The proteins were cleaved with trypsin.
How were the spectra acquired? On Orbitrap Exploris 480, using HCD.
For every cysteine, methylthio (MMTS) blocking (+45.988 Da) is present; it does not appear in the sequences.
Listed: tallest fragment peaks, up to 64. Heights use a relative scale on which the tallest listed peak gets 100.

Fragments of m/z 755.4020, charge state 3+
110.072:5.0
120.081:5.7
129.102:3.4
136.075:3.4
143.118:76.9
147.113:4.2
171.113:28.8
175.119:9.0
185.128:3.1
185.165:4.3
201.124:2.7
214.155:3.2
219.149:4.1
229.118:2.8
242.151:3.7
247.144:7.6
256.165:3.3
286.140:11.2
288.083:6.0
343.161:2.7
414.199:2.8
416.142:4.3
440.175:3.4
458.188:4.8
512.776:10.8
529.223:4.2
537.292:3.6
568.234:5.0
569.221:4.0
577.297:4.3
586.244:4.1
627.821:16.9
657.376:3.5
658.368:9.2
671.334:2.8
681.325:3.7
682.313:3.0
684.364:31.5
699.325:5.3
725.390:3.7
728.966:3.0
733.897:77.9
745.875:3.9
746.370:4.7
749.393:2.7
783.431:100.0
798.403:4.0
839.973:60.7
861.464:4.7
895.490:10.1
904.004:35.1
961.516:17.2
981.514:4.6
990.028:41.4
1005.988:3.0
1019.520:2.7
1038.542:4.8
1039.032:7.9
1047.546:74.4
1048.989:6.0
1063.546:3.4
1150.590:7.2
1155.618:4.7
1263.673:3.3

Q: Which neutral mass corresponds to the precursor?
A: 2263.184 Da, calculated as (m/z − 1.00728) × 3.

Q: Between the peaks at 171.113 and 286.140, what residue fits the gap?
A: Observed difference: 115.027. Matching residue: aspartate (D). Residue mass: 115.027.

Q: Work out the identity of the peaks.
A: 783.431 = y13^2+; 733.897 = y12^2+; 143.118 = a2; 1047.546 = y18^2+; 839.973 = y14^2+; 990.028 = y17^2+; 904.004 = y15^2+; 684.364 = y11^2+; 171.113 = b2; 961.516 = y16^2+; 627.821 = y10^2+; 286.140 = b3; 512.776 = y8^2+; 895.490 = y15-NH3^2+; 175.119 = y1; 1039.032 = y18-NH3^2+; 288.083 = int. DGD; 120.081 = imm(F); 699.325 = b7; 568.234 = b6-H2O; 110.072 = imm(H); 458.188 = b5; 1038.542 = y18-H2O^2+; 981.514 = b18^2+; 577.297 = y9^2+; 416.142 = int. DGDQ; 586.244 = b6; 569.221 = b6-NH3; 798.403 = b8; 242.151 = int. QL; 681.325 = b7-H2O; 725.390 = y12-NH3^2+; 537.292 = y4; 440.175 = b5-H2O; 214.155 = int. QL-CO; 414.199 = int. GDQL; 671.334 = a7; 229.118 = int. LD; 201.124 = int. LD-CO; 343.161 = b4; 749.393 = prec-H2O^3+

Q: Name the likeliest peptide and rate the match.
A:
  GLDGDQLVVLTESPFRPHQR	99%

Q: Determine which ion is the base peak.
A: The signal at m/z 783.431 is annotated y13^2+: the last 13 residues (VVLTESPFRPHQR), charge 2+.